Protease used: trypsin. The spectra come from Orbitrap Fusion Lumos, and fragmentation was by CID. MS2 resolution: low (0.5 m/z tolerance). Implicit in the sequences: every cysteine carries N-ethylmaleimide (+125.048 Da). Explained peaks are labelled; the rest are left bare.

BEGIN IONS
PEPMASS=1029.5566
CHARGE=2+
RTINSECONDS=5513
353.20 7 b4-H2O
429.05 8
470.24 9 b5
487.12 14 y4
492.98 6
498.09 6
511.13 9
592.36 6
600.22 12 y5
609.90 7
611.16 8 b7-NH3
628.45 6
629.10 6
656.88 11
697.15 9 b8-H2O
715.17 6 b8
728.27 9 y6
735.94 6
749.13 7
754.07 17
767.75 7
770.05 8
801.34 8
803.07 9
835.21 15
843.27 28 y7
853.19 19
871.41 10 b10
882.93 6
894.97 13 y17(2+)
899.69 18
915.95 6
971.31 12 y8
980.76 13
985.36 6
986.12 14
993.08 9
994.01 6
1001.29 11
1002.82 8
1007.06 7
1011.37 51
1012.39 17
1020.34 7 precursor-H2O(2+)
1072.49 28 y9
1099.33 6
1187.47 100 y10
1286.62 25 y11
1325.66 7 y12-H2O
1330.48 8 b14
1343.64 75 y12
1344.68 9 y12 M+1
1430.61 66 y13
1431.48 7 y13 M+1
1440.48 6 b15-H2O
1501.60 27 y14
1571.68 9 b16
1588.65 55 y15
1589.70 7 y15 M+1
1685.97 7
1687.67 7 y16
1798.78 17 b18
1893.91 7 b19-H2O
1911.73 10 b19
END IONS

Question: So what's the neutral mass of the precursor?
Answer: (m/z − 1.00728) × 2 = 2057.099 Da.

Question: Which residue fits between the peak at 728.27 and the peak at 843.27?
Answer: Observed difference: 115.00. Matching residue: aspartate (D). Residue mass: 115.03.

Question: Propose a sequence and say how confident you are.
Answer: LGVTVSASGVDTQDQLNILK, 99%

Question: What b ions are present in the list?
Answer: b5, b8, b10, b14, b16, b18 and b19.

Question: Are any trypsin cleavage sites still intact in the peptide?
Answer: None.